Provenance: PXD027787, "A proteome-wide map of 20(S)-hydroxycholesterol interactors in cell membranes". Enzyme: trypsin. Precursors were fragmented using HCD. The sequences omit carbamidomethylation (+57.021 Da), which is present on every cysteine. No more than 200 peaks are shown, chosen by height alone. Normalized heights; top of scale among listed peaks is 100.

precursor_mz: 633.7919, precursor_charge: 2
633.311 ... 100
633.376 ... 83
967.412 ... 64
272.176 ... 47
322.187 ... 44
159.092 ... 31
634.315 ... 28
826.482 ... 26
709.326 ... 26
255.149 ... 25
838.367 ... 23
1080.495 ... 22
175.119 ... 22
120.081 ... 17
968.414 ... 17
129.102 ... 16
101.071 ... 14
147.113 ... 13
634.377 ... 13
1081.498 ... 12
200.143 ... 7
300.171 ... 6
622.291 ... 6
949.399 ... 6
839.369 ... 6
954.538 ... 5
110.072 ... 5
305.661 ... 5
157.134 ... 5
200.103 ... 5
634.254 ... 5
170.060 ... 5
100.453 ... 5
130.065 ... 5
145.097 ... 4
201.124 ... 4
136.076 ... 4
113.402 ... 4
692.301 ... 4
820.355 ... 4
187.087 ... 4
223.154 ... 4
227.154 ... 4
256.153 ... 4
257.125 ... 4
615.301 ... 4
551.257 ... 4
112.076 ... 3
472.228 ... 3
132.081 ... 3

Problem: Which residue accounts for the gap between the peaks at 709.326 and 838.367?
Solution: With a residue mass of 129.043, glutamate (E) matches the gap of 129.041.

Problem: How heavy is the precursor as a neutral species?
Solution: 1265.569 Da, obtained as 2 × (m/z − 1.00728).

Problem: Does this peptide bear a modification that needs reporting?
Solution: None.

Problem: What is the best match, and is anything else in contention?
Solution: {"WLEESANDFR": "confident, 99%"}

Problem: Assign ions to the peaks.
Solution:
175.119: y1
322.187: y2
551.257: y4
622.291: y5
709.326: y6
838.367: y7
967.412: y8
1080.495: y9
300.171: b2
692.301: y6-NH3
820.355: y7-H2O
949.399: y8-H2O
272.176: a2
120.081: imm(F)
159.092: imm(W)
839.369: y7 isotope
968.414: y8 isotope
1081.498: y9 isotope

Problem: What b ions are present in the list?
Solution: b2.

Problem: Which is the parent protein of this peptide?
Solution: S-adenosyl-L-methionine-dependent tRNA 4-demethylwyosine synthase TYW1 (Tyw1, Q8BJM7), residues 146 to 155.

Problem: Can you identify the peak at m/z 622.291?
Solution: The ion at m/z 622.291 is y5, corresponding to the last 5 residues (ANDFR), charge 1+.

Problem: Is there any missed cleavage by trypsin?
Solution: Zero missed sites.